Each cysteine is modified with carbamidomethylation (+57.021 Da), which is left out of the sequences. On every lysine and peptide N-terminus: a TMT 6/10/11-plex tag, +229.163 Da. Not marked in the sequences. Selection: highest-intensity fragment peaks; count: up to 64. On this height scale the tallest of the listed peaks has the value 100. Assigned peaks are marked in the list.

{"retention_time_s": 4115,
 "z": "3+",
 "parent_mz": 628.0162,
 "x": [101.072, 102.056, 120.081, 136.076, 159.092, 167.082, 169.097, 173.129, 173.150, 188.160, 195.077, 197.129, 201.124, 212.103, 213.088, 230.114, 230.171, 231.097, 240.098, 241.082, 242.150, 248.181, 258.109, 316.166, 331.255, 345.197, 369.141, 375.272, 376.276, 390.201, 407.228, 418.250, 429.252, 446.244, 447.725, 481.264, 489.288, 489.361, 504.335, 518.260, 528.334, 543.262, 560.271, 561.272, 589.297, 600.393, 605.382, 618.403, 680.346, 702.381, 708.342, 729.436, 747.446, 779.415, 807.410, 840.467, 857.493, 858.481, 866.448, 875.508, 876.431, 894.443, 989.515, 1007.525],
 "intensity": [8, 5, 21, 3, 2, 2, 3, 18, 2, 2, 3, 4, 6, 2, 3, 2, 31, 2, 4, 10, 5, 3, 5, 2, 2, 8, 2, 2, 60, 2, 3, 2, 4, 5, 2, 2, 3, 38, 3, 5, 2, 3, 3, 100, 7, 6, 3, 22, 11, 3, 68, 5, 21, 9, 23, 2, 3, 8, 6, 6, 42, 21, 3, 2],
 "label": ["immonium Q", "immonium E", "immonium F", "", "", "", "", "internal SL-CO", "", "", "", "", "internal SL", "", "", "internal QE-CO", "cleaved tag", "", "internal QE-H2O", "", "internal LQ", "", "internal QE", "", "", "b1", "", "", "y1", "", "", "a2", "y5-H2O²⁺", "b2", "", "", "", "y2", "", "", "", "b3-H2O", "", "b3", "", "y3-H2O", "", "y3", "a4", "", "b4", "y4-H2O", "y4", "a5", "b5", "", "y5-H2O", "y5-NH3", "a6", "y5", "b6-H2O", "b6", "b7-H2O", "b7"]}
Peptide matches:
* DTDFVSLQEELK, 99%
Mods: only the fixed ones
Intensity explained: 87%
Bonds covered: 11 of 11
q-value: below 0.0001
Protein's organism: Mus musculus
Stretches of unproven order: none

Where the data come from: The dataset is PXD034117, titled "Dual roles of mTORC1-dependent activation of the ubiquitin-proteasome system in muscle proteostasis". Source species: Mus musculus. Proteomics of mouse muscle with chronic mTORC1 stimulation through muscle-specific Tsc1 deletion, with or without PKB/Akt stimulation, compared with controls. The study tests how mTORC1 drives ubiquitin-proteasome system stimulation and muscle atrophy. Sample conditions: material: skeletal muscle. Proteins were digested with trypsin. Acquired on Q Exactive HF.